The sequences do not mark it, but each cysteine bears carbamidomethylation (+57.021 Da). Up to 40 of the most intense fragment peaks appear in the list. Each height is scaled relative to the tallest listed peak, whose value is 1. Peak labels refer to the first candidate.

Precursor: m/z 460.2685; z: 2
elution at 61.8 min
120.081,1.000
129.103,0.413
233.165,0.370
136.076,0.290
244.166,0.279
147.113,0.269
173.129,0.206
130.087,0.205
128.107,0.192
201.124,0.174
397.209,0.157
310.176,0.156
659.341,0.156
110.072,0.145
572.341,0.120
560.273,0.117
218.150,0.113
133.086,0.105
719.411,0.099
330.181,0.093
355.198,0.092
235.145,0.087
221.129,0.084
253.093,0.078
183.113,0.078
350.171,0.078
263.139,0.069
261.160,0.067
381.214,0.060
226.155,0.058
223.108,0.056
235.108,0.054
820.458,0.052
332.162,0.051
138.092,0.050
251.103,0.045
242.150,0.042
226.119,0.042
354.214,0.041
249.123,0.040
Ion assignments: {"y1": 147.113, "y2": 244.166, "y5": 572.341, "y6": 719.411, "y7": 820.458, "b2": 201.124, "y1-H2O": 129.103, "y1-NH3": 130.087, "y2-H2O": 226.155, "y3-H2O": 354.214, "y3-NH3": 355.198, "b2-H2O": 183.113, "b3-H2O": 330.181, "b6-NH3": 659.341, "a2": 173.129, "internal TF-CO": 221.129, "internal QP": 226.119, "internal FS": 235.108, "internal LQ": 242.150, "internal TF": 249.123, "Imm-F": 120.081}
Putative peptide: VTFSLQPK, probability 99%
Modified residues: none
Calculated mass: 918.5175 Da
Precursor error: +5.4 ppm
Intensity explained: 61%

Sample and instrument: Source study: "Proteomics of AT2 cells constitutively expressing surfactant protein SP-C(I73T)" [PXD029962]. Source species: Mus musculus. The proteins underwent trypsin digestion. Spectra were recorded on Q Exactive HF using HCD fragmentation.